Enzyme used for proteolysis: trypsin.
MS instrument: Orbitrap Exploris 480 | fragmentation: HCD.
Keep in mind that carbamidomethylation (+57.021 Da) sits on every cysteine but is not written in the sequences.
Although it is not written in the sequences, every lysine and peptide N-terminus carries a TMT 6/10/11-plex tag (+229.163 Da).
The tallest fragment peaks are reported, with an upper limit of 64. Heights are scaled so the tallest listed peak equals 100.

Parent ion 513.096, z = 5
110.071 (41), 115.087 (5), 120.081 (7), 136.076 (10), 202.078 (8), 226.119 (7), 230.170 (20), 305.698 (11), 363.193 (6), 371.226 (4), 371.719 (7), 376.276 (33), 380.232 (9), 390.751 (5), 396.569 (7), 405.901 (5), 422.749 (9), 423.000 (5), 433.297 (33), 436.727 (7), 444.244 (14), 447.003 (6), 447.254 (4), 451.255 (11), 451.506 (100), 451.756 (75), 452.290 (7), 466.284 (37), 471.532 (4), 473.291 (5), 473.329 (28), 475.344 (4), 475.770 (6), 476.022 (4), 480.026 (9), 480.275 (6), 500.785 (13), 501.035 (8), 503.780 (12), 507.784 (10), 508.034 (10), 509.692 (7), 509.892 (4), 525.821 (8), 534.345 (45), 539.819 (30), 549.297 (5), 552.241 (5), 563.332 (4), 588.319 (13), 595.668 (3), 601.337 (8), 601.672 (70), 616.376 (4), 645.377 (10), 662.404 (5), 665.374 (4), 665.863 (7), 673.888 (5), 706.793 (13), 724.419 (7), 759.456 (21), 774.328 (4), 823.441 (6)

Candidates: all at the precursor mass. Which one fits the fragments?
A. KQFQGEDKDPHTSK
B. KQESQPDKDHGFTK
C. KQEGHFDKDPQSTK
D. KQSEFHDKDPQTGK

D, i.e. KQSEFHDKDPQTGK.

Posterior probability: 0.99
What each peak is:
ion	m/z
y1	376.276
y2	433.297
y3	534.345
y4	662.404
y5	759.456
y5 2+	380.232
y7 2+	616.376
y8 2+	673.888
b4 2+	466.284
b5 2+	539.819
b6 3+	405.901
b7 2+	665.863
b7 3+	444.244
b8 3+	563.332
b9 3+	601.672
y4-NH3	645.377
y5-H2O 2+	371.226
y5-NH3 2+	371.719
y8-NH3 2+	665.374
prec-NH3 5+	509.692
int. PQ	226.119
int. DK	473.291
int. DKD	588.319
imm H	110.071
imm F	120.081
intact tag	230.170
prec-NH3 5+ 13C	509.892